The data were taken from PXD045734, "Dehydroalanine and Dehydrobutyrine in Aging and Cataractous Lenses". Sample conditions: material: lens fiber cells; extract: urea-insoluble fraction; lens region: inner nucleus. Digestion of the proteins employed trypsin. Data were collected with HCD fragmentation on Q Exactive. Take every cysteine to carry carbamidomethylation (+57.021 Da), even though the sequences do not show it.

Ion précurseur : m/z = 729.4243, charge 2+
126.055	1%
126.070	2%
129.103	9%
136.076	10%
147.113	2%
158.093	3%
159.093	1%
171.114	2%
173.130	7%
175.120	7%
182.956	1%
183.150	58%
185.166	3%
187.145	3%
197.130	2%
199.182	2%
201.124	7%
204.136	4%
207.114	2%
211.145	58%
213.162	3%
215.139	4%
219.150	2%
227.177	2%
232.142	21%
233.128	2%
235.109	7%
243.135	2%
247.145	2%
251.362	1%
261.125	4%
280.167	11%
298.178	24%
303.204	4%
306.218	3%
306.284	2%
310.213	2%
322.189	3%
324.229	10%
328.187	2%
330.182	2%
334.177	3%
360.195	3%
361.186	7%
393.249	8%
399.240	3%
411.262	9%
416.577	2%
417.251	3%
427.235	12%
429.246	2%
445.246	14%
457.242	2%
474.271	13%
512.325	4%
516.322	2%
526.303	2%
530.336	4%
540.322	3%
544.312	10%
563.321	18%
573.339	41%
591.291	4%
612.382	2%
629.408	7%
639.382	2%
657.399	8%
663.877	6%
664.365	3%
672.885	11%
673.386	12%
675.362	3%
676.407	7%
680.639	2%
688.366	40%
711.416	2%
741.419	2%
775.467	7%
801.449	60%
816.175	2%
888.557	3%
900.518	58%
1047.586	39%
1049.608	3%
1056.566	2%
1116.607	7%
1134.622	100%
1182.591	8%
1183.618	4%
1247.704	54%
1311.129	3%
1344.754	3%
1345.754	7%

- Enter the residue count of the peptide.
  A total of 13 residues.

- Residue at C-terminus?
  Arginine, symbol R.

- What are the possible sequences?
  * LPLSFVLDVLEGR | near certain

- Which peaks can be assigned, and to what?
  1134.62 y10, 801.45 y7, 183.15 a2, 211.15 b2, 900.52 y8, 1247.70 y11, 573.34 y5, 688.37 y6, 1047.59 y9, 298.18 int PLS, 232.14 y2, 445.25 int PLSF, 474.27 y4, 673.39 y12++ M+1, 672.89 y12++, 280.17 int PLS-H2O, 324.23 b3, 544.31 int PLSFV, 411.26 b4, 657.40 b6, 393.25 b4-H2O, 629.41 a6, 1116.61 y10-H2O, 175.12 y1, 235.11 int SF, 201.12 int LS, 361.19 y3, 173.13 int LS-CO, 663.88 y12-H2O++, 215.14 int LE-CO, 1344.75 y12, 334.18 int SFV, 213.16 int VL, 185.17 int VL-CO, 306.22 b3-H2O, 158.09 y1-NH3, 664.37 y12-NH3++, 540.32 b5-H2O, 328.19 int VLD, 219.15 int FV-CO, 207.11 int SF-CO, 247.15 int FV, 457.24 y4-NH3, 243.14 int LE

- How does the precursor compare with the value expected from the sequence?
  The calculated value is m/z 729.4218, and the resulting error is +3.5 ppm.

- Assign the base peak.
  The ion y10 accounts for m/z 1134.622: the last 10 residues (SFVLDVLEGR), charge 1+.

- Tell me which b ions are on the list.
  b2, b3, b4 and b6.